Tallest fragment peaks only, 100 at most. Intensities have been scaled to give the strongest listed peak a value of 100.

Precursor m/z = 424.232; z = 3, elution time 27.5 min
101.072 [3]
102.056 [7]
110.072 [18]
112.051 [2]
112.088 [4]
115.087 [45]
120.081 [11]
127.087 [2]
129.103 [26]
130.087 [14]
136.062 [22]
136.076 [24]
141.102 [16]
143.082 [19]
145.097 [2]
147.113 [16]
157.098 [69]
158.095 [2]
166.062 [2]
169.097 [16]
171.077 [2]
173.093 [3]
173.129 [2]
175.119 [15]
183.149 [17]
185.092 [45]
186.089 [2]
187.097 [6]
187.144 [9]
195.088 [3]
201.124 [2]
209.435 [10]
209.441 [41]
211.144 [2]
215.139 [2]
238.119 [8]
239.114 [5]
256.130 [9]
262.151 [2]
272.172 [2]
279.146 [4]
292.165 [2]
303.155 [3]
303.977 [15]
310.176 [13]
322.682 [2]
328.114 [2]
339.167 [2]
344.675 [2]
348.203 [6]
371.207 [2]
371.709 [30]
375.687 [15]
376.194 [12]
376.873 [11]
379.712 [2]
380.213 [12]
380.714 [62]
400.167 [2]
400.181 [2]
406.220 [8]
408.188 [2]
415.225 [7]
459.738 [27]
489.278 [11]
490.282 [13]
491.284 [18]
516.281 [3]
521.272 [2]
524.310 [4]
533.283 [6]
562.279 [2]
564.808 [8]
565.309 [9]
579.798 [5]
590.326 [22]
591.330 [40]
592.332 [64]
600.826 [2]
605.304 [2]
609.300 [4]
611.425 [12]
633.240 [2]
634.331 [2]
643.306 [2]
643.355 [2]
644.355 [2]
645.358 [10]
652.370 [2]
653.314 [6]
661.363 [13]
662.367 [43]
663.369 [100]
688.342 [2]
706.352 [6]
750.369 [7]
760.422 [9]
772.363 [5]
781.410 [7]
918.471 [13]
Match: AAPIHEQTLYK
Reliability: 99%
Modifications: none
Calculated monoisotopic mass: 1269.6717 Da
Backbone bonds with an ion: 8 of 10
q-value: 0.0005
Taxon: Mus musculus
Precursor neutral mass: 1269.674 Da
Order taken from the database: T8-L9
Interpreted peaks:
- Imm-Q, 101.07
- Imm-E, 102.06
- Imm-H, 110.07
- a2, 115.09
- y1-H2O, 129.10
- y1-NH3, 130.09
- Imm-Y, 136.08
- b2, 143.08
- y1, 147.11
- y2-H2O, 292.17
- y2, 310.18
- PIH internal, 348.20
- y9(3+), 376.87
- y7(2+), 459.74
- b5, 490.28
- y8(2+), 516.28
- y4, 524.31
- y9(2+), 564.81
- y9(2+) iso1, 565.31
- PIHEQ internal, 605.30
- y5, 652.37
- PIHEQT internal, 706.35
- y6, 781.41
- y7, 918.47

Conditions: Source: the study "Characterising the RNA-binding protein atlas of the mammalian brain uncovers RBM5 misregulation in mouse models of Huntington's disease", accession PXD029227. Species of origin: Mus musculus. Cleaved with trypsin. MS2 fragmentation method: HCD.